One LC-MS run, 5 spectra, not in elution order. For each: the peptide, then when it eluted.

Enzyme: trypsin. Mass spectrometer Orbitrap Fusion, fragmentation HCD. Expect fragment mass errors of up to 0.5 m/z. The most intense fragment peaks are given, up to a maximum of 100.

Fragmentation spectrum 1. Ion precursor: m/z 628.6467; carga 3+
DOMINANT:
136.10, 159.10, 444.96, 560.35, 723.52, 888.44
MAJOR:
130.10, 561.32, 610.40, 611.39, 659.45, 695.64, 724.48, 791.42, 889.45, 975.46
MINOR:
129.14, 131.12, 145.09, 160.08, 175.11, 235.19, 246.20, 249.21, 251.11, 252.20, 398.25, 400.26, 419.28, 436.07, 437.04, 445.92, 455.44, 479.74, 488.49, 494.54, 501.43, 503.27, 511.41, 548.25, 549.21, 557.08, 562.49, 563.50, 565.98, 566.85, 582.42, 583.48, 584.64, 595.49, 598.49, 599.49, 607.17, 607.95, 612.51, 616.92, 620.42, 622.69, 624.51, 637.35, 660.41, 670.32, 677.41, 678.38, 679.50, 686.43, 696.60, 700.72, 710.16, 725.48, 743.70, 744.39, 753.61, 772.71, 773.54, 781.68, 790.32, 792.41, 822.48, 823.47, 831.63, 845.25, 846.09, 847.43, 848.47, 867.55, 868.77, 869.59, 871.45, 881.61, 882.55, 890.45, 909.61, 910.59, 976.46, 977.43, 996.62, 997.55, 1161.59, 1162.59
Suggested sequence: RVGSPLLWSPNEEEDR (high)
Fragment ions: 888.44 y7; 723.52 b7; 159.10 imm(W); 444.96 y7^2; 610.40 b6; 975.46 y8; 724.48 b7 iso1; 889.45 y7 iso1; 611.39 b6 iso1; 791.42 y6; 488.49 y8^2; 976.46 y8 iso1; 996.62 b9; 175.11 y1; 582.42 a6; 548.25 y4; 909.61 b8; 677.41 y5; 400.26 b4; 997.55 b9 iso1; 455.44 b8^2; 1161.59 y9; 792.41 y6 iso1; 419.28 y3; 595.49 b11-H2O^2; 622.69 p-H2O^3; 249.21 b5^2
Elution time: 65.4 minutes

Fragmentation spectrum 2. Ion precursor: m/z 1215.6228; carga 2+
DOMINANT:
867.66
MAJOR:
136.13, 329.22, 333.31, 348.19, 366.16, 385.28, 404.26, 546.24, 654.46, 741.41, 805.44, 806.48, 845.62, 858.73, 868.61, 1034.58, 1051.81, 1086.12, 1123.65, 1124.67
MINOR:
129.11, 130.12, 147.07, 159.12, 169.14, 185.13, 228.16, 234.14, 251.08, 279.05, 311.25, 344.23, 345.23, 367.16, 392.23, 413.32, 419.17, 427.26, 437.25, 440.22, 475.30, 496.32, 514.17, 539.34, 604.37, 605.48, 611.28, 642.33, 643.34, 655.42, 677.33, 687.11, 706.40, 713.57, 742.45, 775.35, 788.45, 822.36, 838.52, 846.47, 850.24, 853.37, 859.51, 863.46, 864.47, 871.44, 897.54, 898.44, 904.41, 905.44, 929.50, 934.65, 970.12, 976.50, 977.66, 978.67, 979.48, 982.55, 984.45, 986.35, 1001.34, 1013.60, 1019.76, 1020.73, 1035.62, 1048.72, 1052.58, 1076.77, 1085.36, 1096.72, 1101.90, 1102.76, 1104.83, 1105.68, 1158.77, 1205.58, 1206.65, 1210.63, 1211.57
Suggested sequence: KVTPIDSPPVWSPEGYMALQSK (high)
Fragment ions: 654.46 b6; 136.13 imm(Y); 845.62 y15^2; 1123.65 y10; 1051.81 y19^2; 741.41 b7; 329.22 b3; 1124.67 y10 iso1; 546.24 y5; 1034.58 b10; 742.45 b7 iso1; 897.54 y8; 1210.63 y11; 147.07 y1; 677.33 y6; 475.30 y4; 228.16 b2; 344.23 y3-H2O; 129.11 y1-H2O; 1035.62 b10 iso1; 655.42 b6 iso1; 234.14 y2; 838.52 b8; 1211.57 y11 iso1; 159.12 imm(W); 311.25 b3-H2O; 1206.65 p-H2O^2; 539.34 b5
Elution time: 88.7 minutes

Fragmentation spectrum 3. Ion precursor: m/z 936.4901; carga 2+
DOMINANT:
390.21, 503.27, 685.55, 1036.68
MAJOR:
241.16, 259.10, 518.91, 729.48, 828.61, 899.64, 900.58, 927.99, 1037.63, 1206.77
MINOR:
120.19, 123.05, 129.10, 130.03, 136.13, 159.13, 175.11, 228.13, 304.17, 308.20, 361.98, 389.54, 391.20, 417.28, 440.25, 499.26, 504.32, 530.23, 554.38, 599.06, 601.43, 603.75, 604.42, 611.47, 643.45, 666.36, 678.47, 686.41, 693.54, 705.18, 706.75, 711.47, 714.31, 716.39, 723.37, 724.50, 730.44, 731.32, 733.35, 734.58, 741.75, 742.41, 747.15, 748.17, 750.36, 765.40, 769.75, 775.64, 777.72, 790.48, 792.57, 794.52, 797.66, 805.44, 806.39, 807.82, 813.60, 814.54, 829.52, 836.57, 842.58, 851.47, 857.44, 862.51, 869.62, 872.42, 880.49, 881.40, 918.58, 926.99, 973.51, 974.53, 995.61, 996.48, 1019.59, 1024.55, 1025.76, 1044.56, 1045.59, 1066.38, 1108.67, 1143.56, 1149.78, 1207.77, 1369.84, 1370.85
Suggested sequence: [Acetyl]-SEMIYGIHAVQALLER (high)
Fragment ions: 1036.68 y9; 390.21 b3; 685.55 y12^2; 503.27 b4; 1037.63 y9 iso1; 899.64 y8; 518.91 y9^2; 241.16 b2-H2O; 1206.77 y11; 828.61 y7; 259.10 b2; 729.48 y6; 900.58 y8 iso1; 723.37 b6; 973.51 b8; 666.36 b5; 175.11 y1; 1207.77 y11 iso1; 1369.84 y12; 391.20 b3 iso1; 1149.78 y10; 1370.85 y12 iso1; 1044.56 b9; 130.03 b1; 829.52 y7 iso1; 730.44 y6 iso1; 136.13 imm(Y); 504.32 b4 iso1; 836.57 b7; 601.43 y5; 724.50 b6 iso1; 417.28 y3; 1019.59 y9-NH3; 304.17 y2; 974.53 b8 iso1; 711.47 y6-H2O; 1143.56 b10; 1045.59 b9 iso1
Elution time: 134.1 minutes

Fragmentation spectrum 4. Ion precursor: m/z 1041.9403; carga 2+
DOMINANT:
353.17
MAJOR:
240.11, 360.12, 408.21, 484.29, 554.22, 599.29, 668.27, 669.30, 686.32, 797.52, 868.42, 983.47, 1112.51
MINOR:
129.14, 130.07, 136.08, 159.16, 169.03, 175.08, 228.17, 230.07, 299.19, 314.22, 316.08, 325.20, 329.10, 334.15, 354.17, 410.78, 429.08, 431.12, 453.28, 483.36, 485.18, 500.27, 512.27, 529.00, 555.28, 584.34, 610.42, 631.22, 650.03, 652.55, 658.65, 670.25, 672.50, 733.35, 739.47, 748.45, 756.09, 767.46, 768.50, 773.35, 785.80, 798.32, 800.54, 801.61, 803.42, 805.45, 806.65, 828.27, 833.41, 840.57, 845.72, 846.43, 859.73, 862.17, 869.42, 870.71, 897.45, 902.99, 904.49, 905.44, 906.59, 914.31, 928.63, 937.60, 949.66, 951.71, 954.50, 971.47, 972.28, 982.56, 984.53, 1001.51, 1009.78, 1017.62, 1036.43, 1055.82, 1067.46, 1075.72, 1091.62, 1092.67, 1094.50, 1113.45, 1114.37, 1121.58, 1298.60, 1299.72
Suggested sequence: [Gln->pyro-Glu]-QQLMDSVWEDAQDTYDR (high)
Fragment ions: 353.17 b3; 1112.51 y9; 868.42 y7; 983.47 y8; 484.29 b4; 669.30 y5; 668.27 b6-H2O; 599.29 b5; 554.22 y4; 686.32 b6; 240.11 b2; 797.52 y6; 1113.45 y9 iso1; 175.08 y1; 984.53 y8 iso1; 325.20 a3; 354.17 b3 iso1; 1298.60 y10; 971.47 b8; 453.28 y3; 136.08 imm(Y); 670.25 y5 iso1; 798.32 y6 iso1; 767.46 b7-H2O; 1299.72 y10 iso1; 485.18 b4 iso1; 800.54 y13^2; 555.28 y4 iso1; 869.42 y7 iso1; 650.03 y10^2; 972.28 b8 iso1; 159.16 imm(W); 1094.50 y9-H2O
Elution time: 120.5 minutes

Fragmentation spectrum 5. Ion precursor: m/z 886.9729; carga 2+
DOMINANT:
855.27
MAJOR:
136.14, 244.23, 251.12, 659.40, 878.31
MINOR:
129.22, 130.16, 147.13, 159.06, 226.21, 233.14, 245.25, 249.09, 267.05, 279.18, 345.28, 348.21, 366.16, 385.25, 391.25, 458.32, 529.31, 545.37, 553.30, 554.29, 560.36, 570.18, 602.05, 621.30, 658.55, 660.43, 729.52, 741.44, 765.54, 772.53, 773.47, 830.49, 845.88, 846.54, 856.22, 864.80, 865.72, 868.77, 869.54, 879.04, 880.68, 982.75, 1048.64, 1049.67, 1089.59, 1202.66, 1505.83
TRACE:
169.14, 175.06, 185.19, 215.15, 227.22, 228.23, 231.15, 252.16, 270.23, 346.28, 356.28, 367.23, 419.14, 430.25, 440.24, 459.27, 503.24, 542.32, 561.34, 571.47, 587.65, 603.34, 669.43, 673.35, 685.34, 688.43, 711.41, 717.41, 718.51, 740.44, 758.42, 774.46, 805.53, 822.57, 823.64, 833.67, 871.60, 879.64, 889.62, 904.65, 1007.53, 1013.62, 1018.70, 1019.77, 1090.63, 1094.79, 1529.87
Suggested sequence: RQVWM[Oxidation]GGEELILTPK (high)
Fragment ions: 244.23 y2; 878.31 p-H2O^2; 345.28 y3; 553.30 b4-NH3; 602.05 b10^2; 267.05 b2-H2O; 545.37 b9^2; 658.55 b11^2; 1089.59 b9; 458.32 y4; 765.54 b13^2; 226.21 y2-H2O; 147.13 y1; 366.16 b3-H2O; 1202.66 b10; 159.06 imm(W); 1090.63 b9 iso1; 571.47 y5; 440.24 y4-H2O; 717.41 b5; 356.28 a3; 459.27 y4 iso1; 1529.87 b13; 542.32 a4
Elution time: 70.1 minutes